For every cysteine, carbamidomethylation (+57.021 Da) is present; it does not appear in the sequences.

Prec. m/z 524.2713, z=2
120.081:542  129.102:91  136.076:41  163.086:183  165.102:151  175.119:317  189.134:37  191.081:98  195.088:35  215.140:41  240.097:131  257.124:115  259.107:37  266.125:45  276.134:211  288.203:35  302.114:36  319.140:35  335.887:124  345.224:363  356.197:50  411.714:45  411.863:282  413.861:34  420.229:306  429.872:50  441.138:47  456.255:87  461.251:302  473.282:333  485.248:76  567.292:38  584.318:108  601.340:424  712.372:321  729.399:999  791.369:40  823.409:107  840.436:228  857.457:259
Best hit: [Carbamyl]-FQQQQGLR, probability 99%
Calculated mass: 1046.5257 Da
Bonds covered: 7 of 7
From protein: Phosphoribosylformylglycinamidine synthase (PFAS, O15067)
Position in protein: 295-302
Taxon: Homo sapiens
Precursor neutral mass: 1046.528 Da
Peak assignments:
120.081:542[immonium F]  129.102:91[none]  136.076:41[none]  163.086:183[a1]  165.102:151[none]  175.119:317[y1]  189.134:37[none]  191.081:98[b1]  195.088:35[none]  215.140:41[none]  240.097:131[none]  257.124:115[int. QQ]  259.107:37[none]  266.125:45[none]  276.134:211[none]  288.203:35[y2]  302.114:36[b2-NH3]  319.140:35[b2]  335.887:124[none]  345.224:363[y3]  356.197:50[none]  411.714:45[none]  411.863:282[none]  413.861:34[none]  420.229:306[none]  429.872:50[none]  441.138:47[none]  456.255:87[y4-NH3]  461.251:302[none]  473.282:333[y4]  485.248:76[none]  567.292:38[none]  584.318:108[y5-NH3]  601.340:424[y5]  712.372:321[y6-NH3]  729.399:999[y6]  791.369:40[none]  823.409:107[none]  840.436:228[y7-NH3]  857.457:259[y7]

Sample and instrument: Derived from Homo sapiens. The sample: run type: fraction series; strain: HEK293; material: cells; fraction: 08. Digestion: trypsin. Fragmentation mode: HCD.